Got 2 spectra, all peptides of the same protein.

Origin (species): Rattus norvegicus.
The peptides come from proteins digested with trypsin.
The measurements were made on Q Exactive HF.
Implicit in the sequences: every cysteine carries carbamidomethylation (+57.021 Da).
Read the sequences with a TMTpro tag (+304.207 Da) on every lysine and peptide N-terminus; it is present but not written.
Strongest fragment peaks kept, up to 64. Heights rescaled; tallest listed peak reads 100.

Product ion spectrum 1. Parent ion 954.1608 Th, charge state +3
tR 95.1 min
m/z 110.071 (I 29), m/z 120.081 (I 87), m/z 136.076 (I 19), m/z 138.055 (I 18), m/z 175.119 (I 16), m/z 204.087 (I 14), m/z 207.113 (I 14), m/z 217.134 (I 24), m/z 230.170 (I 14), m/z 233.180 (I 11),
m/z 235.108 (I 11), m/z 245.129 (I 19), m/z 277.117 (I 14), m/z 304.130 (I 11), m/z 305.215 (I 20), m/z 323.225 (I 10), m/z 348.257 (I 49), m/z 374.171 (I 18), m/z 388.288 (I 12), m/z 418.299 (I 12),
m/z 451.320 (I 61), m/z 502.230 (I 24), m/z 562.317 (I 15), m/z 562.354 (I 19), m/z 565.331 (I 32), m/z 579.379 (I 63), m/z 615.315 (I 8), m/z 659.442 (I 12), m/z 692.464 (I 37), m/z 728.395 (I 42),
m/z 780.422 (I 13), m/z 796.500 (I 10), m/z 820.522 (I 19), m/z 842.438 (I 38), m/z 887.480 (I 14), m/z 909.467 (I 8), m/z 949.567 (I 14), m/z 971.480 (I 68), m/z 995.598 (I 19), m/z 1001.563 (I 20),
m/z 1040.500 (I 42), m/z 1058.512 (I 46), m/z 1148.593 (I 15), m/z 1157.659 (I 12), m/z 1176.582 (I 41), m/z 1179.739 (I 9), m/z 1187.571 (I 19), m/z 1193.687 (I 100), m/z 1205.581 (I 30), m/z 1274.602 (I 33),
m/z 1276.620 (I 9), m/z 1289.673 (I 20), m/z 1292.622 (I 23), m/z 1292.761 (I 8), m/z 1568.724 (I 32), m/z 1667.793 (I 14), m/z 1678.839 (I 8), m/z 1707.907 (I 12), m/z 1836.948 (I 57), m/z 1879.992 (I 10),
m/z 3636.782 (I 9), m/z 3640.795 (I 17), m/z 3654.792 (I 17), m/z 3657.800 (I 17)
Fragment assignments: y1 = 451.320, y2 = 579.379, y3 = 692.464, y4 = 820.522, y5 = 949.567, y7 = 1193.687, y8 = 1292.761, b2 = 565.331, b3 = 728.395, b4 = 842.438, b5 = 971.480, b6 = 1058.512, b7 = 1205.581, b8 = 1292.622, b10 = 1568.724, b11 = 1667.793, y2-NH3 = 562.354, b6-H2O = 1040.500, b7-H2O = 1187.571, b8-H2O = 1274.602, int SF-CO = 207.113, int PF-CO = 217.134, int SF = 235.108, int PF = 245.129, int FE = 277.117, int PFE = 374.171, int PFEQ = 502.230, int PFEQI = 615.315, F immonium = 120.081, Y immonium = 136.076, tag ion = 305.215
Proposed peptide: PYYNESFSFEVPFEQIQK (prob. 99%)

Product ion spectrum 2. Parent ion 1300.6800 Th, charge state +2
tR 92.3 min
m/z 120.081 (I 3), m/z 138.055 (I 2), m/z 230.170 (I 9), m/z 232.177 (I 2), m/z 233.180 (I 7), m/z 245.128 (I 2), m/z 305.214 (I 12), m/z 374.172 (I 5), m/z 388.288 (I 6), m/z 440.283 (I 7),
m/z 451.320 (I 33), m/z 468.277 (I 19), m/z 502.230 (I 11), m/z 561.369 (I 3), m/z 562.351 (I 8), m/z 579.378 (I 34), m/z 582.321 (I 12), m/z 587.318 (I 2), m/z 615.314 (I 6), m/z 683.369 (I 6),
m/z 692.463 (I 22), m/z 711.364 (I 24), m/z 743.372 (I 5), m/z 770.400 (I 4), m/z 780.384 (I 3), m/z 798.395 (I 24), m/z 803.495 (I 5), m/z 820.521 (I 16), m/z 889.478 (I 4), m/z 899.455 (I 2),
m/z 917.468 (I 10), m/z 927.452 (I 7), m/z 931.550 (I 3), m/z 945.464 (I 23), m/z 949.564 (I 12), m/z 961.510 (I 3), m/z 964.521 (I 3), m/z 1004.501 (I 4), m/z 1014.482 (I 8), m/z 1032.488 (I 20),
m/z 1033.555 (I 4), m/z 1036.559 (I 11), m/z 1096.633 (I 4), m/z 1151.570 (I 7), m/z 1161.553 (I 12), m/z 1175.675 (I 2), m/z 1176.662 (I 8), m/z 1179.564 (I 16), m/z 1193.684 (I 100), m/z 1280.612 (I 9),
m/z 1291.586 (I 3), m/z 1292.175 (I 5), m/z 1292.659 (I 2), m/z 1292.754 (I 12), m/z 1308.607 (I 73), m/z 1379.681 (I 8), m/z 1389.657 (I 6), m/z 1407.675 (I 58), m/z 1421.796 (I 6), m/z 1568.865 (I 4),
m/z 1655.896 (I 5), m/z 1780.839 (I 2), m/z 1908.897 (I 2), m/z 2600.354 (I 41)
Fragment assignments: y1 = 451.320, y2 = 579.378, y3 = 692.463, y4 = 820.521, y5 = 949.564, y6 = 1096.633, y7 = 1193.684, y8 = 1292.754, y9 = 1421.796, y10 = 1568.865, y11 = 1655.896, b1 = 468.277, b2 = 582.321, b3 = 711.364, b4 = 798.395, b5 = 945.464, b6 = 1032.488, b7 = 1179.564, b8 = 1308.607, b9 = 1407.675, b12 = 1780.839, b13 = 1908.897, y2-H2O = 561.369, y2-NH3 = 562.351, y4-NH3 = 803.495, y5-H2O = 931.550, y7-H2O = 1175.675, y7-NH3 = 1176.662, b4-H2O = 780.384, b5-H2O = 927.452, b6-H2O = 1014.482, b7-H2O = 1161.553, b8-NH3 = 1291.586, b9-H2O = 1389.657, a1 = 440.283, a3 = 683.369, a4 = 770.400, a5 = 917.468, a6 = 1004.501, a7 = 1151.570, a8 = 1280.612, a9 = 1379.681, p-NH3++ = 1292.175, p = 2600.354, int PF = 245.128, int PFE = 374.172, int PFEQ = 502.230, int PFEQI = 615.314, int PFEQIQ = 743.372, F immonium = 120.081, tag ion = 305.214
Proposed peptide: YNESFSFEVPFEQIQK (prob. 99%)

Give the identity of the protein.
Synaptotagmin-1 (Syt1, P21707).

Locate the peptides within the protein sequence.
PYYNESFSFEVPFEQIQK (337-354), YNESFSFEVPFEQIQK (339-354).

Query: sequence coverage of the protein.
4% (18 of 421 residues).